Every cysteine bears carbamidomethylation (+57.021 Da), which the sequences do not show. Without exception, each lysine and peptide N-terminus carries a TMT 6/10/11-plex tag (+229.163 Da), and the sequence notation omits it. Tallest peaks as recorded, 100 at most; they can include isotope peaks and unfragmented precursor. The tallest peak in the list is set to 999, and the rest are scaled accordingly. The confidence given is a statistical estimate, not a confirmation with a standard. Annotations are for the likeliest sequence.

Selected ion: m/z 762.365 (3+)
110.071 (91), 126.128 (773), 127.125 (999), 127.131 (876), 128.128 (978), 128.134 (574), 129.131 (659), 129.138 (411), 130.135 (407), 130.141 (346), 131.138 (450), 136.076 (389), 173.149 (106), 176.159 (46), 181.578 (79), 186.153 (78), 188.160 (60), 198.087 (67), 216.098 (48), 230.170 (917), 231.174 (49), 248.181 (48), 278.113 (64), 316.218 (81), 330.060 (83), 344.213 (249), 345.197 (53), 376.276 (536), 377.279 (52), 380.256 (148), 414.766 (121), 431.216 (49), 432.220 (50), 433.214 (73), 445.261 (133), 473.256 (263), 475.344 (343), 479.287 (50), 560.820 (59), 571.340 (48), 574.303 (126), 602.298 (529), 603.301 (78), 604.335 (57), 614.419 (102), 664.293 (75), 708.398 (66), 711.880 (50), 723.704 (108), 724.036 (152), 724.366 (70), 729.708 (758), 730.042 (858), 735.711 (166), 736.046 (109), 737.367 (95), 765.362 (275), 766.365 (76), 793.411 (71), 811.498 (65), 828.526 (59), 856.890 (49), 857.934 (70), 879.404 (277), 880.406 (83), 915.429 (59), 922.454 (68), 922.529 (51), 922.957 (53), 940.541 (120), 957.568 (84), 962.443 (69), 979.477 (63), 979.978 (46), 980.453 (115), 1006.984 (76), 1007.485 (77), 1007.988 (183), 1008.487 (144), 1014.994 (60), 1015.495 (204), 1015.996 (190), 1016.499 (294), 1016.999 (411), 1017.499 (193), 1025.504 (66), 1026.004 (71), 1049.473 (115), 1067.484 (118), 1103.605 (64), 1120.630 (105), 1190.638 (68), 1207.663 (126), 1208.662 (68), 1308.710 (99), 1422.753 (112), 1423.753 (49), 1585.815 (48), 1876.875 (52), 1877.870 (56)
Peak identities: 126.128 reporter ion, 127.125 reporter ion, 127.131 reporter ion, 128.128 reporter ion, 128.134 reporter ion, 129.131 reporter ion, 129.138 reporter ion, 130.135 reporter ion, 130.141 reporter ion, 131.138 reporter ion, 136.076 imm Y, 198.087 internal-NT-H2O, 216.098 internal-NT, 230.170 tag ion, 231.174 tag ion isotope, 278.113 internal-YN, 316.218 a1, 344.213 b1, 376.276 y1, 377.279 y1 isotope, 380.256 y4 2+, 414.766 y5-H3PO4 2+, 445.261 a2, 473.256 b2, 475.344 y2, 479.287 y6-H3PO4 2+, 560.820 y7-H3PO4 2+, 574.303 a3, 602.298 b3, 603.301 b3 isotope, 604.335 y8-H3PO4 2+, 614.419 y3-NH3, 711.880 y10-H3PO4 2+, 729.708 precursor-H3PO4 3+, 730.042 precursor-H3PO4 3+ isotope, 737.367 a4, 765.362 b4, 766.365 b4 isotope, 793.411 y11-H3PO4 2+, 828.526 y5-H3PO4, 856.890 b12-H3PO4 2+, 857.934 y12-H3PO4 2+, 879.404 b5, 880.406 b5 isotope, 922.454 y13-H3PO4 2+, 922.957 y13-H3PO4 2+ isotope, 957.568 y6-H3PO4, 962.443 b6-H2O, 980.453 b6, 1049.473 b7-H2O, 1067.484 b7, 1120.630 y7-H3PO4, 1207.663 y8-H3PO4, 1208.662 y8-H3PO4 isotope, 1308.710 y9-H3PO4, 1422.753 y10-H3PO4, 1423.753 y10-H3PO4 isotope, 1585.815 y11-H3PO4
Best hit: NEEYNTSYES[Phospho]QRVK (0.99)
Modified residues: phosphorylation on S10
Cleavages seen: 10 of 13
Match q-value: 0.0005
Protein: Putative E3 ubiquitin-protein ligase protein PFF1365c (PFF1365c, C6KTB7)
Residues: 174-187

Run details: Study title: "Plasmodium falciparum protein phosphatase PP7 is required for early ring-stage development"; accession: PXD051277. Sample origin: Plasmodium falciparum 3D7. Recorded for this sample: strain: 3D7 DiCre PP7-HA:loxP; material: schizonts (saponin-lysed parasite pellet); medium: RPMI 1640 with Albumax II in human erythrocytes; extract: SMOAC phosphopeptide enrichment, basic reversed-phase fractionation; tmt channels: vehicle (DMSO) vs rapamycin-induced PP7 disruption, 5 each; fraction: fraction 4. The peptides result from digestion with trypsin. Instrument: Orbitrap Eclipse, HCD.